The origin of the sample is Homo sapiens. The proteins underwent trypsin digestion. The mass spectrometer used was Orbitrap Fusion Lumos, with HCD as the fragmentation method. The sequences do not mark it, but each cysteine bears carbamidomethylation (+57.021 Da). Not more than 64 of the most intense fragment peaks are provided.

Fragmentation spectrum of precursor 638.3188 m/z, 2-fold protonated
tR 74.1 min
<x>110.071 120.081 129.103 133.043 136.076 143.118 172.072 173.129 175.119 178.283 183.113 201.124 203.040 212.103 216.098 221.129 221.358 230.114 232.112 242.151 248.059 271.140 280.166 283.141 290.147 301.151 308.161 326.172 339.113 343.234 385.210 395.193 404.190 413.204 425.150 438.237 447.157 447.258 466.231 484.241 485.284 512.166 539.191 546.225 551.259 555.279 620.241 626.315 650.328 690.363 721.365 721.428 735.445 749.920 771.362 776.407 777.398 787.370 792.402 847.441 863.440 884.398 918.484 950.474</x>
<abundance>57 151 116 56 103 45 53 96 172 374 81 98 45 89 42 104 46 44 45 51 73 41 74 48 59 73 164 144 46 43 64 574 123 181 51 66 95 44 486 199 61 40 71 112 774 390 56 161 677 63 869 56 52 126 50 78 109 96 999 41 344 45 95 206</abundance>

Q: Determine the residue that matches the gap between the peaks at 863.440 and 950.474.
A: A difference of 87.034 is observed; it matches serine (S), residue mass 87.032.

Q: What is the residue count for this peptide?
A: It has 12 residues.

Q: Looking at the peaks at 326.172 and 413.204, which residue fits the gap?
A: They sit 87.032 apart, and that matches serine (S) (residue mass 87.032).

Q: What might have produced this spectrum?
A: [Gln->pyro-Glu]-QTLSAAAVFNDR, near certain

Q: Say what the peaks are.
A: 175.119 is y1, 290.147 is y2, 404.190 is y3, 551.259 is y4, 650.328 is y5, 721.365 is y6, 792.402 is y7, 863.440 is y8, 950.474 is y9, 326.172 is b3, 413.204 is b4, 484.241 is b5, 555.279 is b6, 626.315 is b7, 308.161 is b3-H2O, 395.193 is b4-H2O, 466.231 is b5-H2O, 385.210 is a4, 173.129 is internal LS-CO, 183.113 is internal LS-H2O, 201.124 is internal LS, 212.103 is internal SAA-H2O, 230.114 is internal SAA, 242.151 is internal AAV, 301.151 is internal SAAA, 120.081 is Imm-F

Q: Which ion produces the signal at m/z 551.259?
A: The identity of the m/z 551.259 peak is y4: the last 4 residues (FNDR), charge 1+.

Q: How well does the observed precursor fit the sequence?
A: The expected m/z is 638.3200, making the error -1.9 ppm.